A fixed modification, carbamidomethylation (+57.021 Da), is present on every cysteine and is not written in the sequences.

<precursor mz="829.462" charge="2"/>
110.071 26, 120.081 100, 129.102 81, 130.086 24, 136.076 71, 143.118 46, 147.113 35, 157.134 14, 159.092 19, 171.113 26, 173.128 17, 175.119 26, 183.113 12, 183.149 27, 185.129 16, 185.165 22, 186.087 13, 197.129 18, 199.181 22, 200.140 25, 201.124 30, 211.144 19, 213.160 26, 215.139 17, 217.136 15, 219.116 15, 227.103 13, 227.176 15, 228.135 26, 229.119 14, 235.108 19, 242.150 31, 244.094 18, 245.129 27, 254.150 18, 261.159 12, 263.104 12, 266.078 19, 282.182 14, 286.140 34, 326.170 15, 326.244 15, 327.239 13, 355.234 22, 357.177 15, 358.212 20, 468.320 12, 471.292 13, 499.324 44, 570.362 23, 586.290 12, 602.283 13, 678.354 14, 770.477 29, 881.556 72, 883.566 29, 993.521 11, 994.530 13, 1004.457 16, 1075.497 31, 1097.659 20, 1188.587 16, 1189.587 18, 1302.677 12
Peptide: GLDFQDVLSIAPIAAK, probability 0.99
Modified residues: none; Formula: C76H124N18O23; Bonds covered: 8 of 15; Specificity: one end was not made by the enzyme; Order not fixed by the main ion series: G1-L2, F4-Q5, D6-V7, S9-I10, P12-A15
Assigned peaks: 120.08 = Imm-F, 129.10 = y1-H2O+, 130.09 = y1-NH3+, 143.12 = a2+, 147.11 = y1+, 171.11 = b2+, 200.14 = y2-H2O+, 201.12 = y2-NH3+, 282.18 = internal IAP, 286.14 = b3+, 499.32 = y5+, 570.36 = y6+, 770.48 = y8+, 883.57 = y9+, 1097.66 = y11+

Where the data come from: The proteins were cleaved with trypsin. Mass spectrometer Orbitrap Exploris 480, fragmentation HCD.